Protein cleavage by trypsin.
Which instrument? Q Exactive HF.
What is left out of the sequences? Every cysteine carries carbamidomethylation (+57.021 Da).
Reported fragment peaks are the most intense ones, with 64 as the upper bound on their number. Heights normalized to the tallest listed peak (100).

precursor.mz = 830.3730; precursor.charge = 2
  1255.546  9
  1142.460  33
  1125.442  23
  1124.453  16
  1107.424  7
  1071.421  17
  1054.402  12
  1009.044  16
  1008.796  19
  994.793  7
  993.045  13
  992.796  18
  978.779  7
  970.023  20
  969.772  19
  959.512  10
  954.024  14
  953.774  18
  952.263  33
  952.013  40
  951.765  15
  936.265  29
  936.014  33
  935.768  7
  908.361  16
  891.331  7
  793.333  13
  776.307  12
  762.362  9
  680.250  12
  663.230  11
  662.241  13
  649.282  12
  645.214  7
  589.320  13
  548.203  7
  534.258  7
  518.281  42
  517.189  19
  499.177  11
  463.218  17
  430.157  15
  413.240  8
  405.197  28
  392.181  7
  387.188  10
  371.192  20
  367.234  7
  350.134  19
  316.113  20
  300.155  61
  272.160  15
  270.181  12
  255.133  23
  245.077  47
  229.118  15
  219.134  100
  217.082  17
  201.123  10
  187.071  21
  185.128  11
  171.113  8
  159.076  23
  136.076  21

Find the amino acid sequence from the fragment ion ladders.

With a charge of 2+, the precursor at m/z 830.3730 amounts to 1658.731 Da as a neutral molecule.

y ladder from the C-terminus, baseline water + proton = 19.018:
y2 219.134: +200.116 = maybe L/I + S, or T + V; order not shown
y? 405.197: +186.063 = maybe W, or A + D, or E + G; order not shown
y? 518.281: +113.084 = L/I
y? 589.320: +71.039 = A
From the last y ion to the whole peptide (MH+): 1070.42 = a stretch of undetermined residues

From the N-terminus, the b series, with one proton (1.007) as its origin:
b2 245.077: +244.070 = maybe D + E, or M(+15.99) + P; order not shown
b3 316.113: +71.036 = A
b4 430.157: +114.044 = N
b5 517.189: +87.032 = S
b6 680.250: +163.061 = Y
b7 793.333: +113.083 = L/I
b8 908.361: +115.028 = D
b9 1071.421: +163.060 = Y
b10 1142.460: +71.039 = A
b11 1255.546: +113.086 = L/I

What the steps support is <gap 244.070>ANSYLDYAL<gap 186.063><gap 200.116>; they leave the rest open. L stands for leucine or isoleucine, which have the same mass.

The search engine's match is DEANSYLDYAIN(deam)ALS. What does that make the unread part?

DE weighs 244.070, for the gap of 244.070.
N(deam)A weighs 186.064, for the gap of 186.063.
LS weighs 200.116, for the gap of 200.116.
Its calculated mass is 1658.731 Da, and the precursor gives 1658.731.

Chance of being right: 0.98
Ion assignments: 136.08 Y immonium, 159.08 internal N(deam)A-28, 185.13 internal AI, 187.07 internal N(deam)A, 201.12 y2-18, 217.08 a2, 219.13 y2, 229.12 internal LD, 245.08 b2, 272.16 y3-18, 300.16 internal AIN(deam), 316.11 b3, 350.13 internal DYA, 371.19 internal AIN(deam)A, 387.19 y4-18, 392.18 internal YLD, 405.20 y4, 413.24 internal IN(deam)AL, 430.16 b4, 463.22 internal LDYA, 499.18 b5-18, 517.19 b5, 518.28 y5, 589.32 y6, 662.24 b6-18, 663.23 b6-17, 680.25 b6, 776.31 b7-17, 793.33 b7, 891.33 b8-17, 908.36 b8, 1054.40 b9-17, 1071.42 b9, 1124.45 b10-18, 1125.44 b10-17, 1142.46 b10, 1255.55 b11